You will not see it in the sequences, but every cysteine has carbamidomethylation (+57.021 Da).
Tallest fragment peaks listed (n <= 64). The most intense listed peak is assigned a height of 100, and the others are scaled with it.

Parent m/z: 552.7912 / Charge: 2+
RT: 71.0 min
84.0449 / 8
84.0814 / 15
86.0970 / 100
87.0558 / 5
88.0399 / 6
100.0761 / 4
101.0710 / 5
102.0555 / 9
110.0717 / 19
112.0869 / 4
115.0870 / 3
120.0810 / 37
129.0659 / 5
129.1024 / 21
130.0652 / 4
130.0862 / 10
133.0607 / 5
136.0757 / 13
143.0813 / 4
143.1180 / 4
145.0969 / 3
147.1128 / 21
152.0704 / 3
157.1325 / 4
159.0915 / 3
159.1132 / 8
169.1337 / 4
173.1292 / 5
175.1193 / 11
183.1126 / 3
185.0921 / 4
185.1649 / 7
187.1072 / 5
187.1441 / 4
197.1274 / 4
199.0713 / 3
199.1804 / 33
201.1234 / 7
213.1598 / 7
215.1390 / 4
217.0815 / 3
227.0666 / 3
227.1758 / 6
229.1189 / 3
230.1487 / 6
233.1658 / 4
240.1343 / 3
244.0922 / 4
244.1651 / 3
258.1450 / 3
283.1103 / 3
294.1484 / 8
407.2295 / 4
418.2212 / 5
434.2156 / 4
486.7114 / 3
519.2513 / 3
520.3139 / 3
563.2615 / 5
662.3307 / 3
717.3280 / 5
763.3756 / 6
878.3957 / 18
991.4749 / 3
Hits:
* IIDTVEMAGR (confidence 0.99)
Molecular formula: C46H81N13O16S
Precursor error: +3.0 ppm
Matched intensity: 40%
Backbone bonds with an ion: 7 of 9
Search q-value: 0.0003
Source protein: glucuronosyltransferase (ugt-45, Q965X5)
Protein's organism: Caenorhabditis elegans
Measured neutral mass: 1103.568 Da
Matched peaks:
- 84.0449: Imm-E-18
- 86.0970: Imm-L/I
- 88.0399: Imm-D
- 102.0555: Imm-E
- 112.0869: Imm-R-17
- 175.1193: y1
- 199.1804: a2
- 227.1758: b2
- 434.2156: y4
- 563.2615: y5
- 662.3307: y6
- 763.3756: y7
- 878.3957: y8
- 991.4749: y9

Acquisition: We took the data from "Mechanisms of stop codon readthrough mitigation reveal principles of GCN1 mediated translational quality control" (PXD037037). The study's record names Caenorhabditis elegans and Homo sapiens. Proteolysis was carried out with trypsin. Spectra from Q Exactive HF, fragmentation method HCD.